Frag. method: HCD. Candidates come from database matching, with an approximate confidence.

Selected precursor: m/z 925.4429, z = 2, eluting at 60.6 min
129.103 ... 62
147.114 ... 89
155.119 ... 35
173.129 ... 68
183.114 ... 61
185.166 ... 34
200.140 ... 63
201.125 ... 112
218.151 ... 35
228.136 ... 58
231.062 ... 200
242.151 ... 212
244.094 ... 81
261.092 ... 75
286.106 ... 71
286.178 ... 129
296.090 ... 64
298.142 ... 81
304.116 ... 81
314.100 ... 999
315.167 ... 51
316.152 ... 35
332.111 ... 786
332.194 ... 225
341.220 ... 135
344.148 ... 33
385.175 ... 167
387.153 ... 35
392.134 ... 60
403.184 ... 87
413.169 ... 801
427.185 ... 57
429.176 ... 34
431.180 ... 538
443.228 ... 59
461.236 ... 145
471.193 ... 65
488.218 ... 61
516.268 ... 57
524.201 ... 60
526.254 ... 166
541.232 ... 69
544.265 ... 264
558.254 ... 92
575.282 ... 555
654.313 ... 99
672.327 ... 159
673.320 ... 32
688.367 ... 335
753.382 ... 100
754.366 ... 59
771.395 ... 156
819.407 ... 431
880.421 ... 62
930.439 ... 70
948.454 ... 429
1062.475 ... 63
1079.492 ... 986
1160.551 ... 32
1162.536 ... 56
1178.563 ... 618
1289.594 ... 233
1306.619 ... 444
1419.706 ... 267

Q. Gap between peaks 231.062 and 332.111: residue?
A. A residue mass of 101.048, that of threonine (T), matches the observed gap of 101.049.

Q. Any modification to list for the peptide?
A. No modifications to list.

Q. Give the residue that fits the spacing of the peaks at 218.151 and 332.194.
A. A gap of 114.043 fits asparagine (N), residue mass 114.043.

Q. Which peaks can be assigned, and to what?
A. b3-H2O at 314.100, y9 at 1079.492, b4-H2O at 413.169, b3 at 332.111, y10 at 1178.563, y5 at 575.282, b4 at 431.180, y11 at 1306.619, y7 at 819.407, y8 at 948.454, y6 at 688.367, y12 at 1419.706, b5 at 544.265, y11-NH3 at 1289.594, y3 at 332.194, internal-LQ at 242.151, b2 at 231.062, b5-H2O at 526.254, b6 at 672.327, b7 at 771.395, y4 at 461.236, internal-VLQ at 341.220, y2-NH3 at 201.125, b7-H2O at 753.382, b6-H2O at 654.313, y5-NH3 at 558.254, y1 at 147.114, a4 at 403.184, internal-DTV-H2O at 298.142, a3 at 304.116, internal-NE at 244.094, internal-ME at 261.092, y8-H2O at 930.439, y2-H2O at 200.140, y9-NH3 at 1062.475, y1-H2O at 129.103, internal-QVME at 488.218, internal-MEM at 392.134, y4-H2O at 443.228, b7-NH3 at 754.366, internal-QV at 228.136, a5 at 516.268, y3-NH3 at 315.167, internal-DTV at 316.152, y2 at 218.151, internal-NENA at 429.176, y10-H2O at 1160.551

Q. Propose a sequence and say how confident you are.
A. DDTVLQVMEMINENAK (prob. 99%)

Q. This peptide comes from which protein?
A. Chondroitin sulfate synthase 3 (CHSY3, Q70JA7), residues 496 to 511.